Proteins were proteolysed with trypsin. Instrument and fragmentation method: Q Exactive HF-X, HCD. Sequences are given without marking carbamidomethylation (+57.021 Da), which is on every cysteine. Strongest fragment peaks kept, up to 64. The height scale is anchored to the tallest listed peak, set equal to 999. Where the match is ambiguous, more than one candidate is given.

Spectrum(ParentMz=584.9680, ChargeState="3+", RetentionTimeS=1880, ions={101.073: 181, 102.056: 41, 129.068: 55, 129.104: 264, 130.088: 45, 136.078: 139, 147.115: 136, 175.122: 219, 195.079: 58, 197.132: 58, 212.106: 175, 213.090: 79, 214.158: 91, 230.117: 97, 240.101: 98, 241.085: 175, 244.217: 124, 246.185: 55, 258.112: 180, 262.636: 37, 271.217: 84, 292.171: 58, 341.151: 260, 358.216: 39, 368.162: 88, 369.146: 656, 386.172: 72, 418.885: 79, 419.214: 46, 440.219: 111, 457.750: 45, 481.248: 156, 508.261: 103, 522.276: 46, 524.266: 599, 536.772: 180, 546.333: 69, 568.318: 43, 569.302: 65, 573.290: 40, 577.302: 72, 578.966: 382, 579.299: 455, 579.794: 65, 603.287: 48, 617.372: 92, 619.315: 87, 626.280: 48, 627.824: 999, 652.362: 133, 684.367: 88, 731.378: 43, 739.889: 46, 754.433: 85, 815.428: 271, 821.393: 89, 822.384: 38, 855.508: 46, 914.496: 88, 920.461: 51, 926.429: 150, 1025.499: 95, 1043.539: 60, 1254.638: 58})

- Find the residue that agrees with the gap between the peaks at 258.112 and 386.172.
  Gap of 128.060 observed, consistent with residue mass 128.059 for glutamine (Q).

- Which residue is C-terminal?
  That is arginine (R).

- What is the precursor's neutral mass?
  Evaluating 3 × (m/z − 1.00728) gives 1751.882 Da.

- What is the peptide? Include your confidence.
  QEQIPNEVYKPHDR (0.99)

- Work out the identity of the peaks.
  101.073: a1+ | 102.056: imm(E) | 136.078: imm(Y) | 175.122: y1+ | 212.106: internal PN | 230.117: a2+ | 240.101: b2-H2O+ | 241.085: b2-NH3+ | 258.112: b2+ | 262.636: y4++ | 292.171: internal YK | 341.151: internal PNE | 368.162: b3-H2O+ | 369.146: b3-NH3+ | 386.172: b3+ | 440.219: internal PNEV | 457.750: y7++ | 481.248: b4-H2O+ | 522.276: y8++ | 524.266: y4+ | 578.966: parent-H2O+++ | 579.299: y9++ | 603.287: internal PNEVY | 619.315: y10-NH3++ | 627.824: y10++ | 652.362: y5+ | 684.367: y11++ | 731.378: internal PNEVYK | 739.889: y12-NH3++ | 815.428: y6+ | 821.393: b7-H2O+ | 914.496: y7+ | 920.461: b8-H2O+ | 1043.539: y8+ | 1254.638: y10+

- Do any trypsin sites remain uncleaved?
  The peptide contains none.